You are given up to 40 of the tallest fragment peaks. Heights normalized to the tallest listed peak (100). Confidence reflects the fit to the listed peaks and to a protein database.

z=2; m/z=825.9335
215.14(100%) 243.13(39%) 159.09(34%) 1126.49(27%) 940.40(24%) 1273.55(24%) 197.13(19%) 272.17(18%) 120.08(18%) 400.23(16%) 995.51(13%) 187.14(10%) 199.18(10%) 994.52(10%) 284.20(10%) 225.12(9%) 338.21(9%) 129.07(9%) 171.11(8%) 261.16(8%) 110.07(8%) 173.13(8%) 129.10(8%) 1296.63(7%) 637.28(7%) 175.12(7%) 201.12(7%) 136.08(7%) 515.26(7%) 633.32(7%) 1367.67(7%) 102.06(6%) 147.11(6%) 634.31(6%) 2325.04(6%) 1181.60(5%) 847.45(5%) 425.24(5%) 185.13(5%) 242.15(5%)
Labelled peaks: no assignments
Candidate: no peptide assigned

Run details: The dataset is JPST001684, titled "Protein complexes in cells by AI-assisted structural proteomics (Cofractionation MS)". The sample was taken from Bacillus subtilis subsp. subtilis str. 168. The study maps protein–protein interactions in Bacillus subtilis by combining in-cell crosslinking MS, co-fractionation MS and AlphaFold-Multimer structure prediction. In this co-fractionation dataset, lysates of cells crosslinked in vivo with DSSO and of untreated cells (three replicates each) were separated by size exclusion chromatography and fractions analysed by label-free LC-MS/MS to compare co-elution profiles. Recorded for this sample: strain: 168. The digestion used trypsin. MS instrument: Q Exactive.